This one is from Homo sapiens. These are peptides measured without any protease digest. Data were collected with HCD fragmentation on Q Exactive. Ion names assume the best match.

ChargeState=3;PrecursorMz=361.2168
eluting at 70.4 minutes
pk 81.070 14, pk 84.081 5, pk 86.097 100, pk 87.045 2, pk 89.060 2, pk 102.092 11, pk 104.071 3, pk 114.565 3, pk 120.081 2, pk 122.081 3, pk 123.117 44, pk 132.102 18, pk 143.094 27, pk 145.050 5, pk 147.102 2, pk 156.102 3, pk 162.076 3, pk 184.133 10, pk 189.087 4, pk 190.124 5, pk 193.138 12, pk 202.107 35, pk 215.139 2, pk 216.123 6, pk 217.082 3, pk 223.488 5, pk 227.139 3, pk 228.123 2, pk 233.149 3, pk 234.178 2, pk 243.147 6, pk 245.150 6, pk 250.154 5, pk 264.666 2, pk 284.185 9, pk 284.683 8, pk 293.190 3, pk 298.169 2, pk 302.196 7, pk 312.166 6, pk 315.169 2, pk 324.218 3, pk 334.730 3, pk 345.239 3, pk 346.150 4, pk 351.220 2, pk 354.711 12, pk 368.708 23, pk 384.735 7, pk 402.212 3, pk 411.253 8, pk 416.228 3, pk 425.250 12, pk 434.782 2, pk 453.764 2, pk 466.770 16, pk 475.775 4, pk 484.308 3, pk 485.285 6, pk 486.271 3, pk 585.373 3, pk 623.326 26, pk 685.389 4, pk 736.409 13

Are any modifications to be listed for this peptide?
No, none.

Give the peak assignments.
y1+ 132.10; y2+ 233.15; b2+ 217.08; b4+ 486.27; b5+ 623.33; b5++ 312.17; b6+ 736.41; b6++ 368.71; b7++ 425.25; b8++ 475.78; y2-H2O+ 215.14; b8-H2O++ 466.77; a2+ 189.09; immonium L/I 86.10

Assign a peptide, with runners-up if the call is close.
SEIRHLLTL
Conf.: high

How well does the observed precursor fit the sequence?
The theoretical value, m/z 361.2170, yields a relative error of -0.5 ppm.

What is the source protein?
Something about silencing protein 10 (UTP3, Q9NQZ2), residues 320 to 328.

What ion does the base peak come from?
For m/z 86.097, the assignment is immonium L/I: the immonium ion of leucine or isoleucine.

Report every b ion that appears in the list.
b2, b4, b5, b6, b7 and b8.